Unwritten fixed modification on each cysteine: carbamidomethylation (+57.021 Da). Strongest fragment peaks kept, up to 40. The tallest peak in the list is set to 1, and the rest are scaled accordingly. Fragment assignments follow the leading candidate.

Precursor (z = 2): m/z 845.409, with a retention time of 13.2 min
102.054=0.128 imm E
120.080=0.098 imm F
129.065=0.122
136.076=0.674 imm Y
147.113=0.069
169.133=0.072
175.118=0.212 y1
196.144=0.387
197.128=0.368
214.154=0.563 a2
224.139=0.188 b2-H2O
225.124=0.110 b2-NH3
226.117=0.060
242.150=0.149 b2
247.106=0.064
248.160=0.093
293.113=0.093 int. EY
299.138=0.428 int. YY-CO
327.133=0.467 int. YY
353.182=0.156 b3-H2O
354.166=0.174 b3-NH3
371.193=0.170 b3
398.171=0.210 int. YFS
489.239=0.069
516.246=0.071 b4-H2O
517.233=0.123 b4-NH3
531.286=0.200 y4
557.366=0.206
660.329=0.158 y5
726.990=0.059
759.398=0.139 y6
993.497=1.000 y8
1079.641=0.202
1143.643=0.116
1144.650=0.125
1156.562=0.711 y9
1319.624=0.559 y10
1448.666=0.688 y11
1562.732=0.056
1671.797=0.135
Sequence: QIEYYFSVENLER, probability 99%
Modifications: none
Monoisotopic mass: 1688.8046 Da
Backbone bonds with an ion: 8 of 12
Neutral mass: 1688.803 Da

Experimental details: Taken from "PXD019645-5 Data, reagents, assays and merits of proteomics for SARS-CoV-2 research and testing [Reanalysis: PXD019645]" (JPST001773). Digestion was done with trypsin. What were the spectra measured on? Orbitrap Fusion Lumos.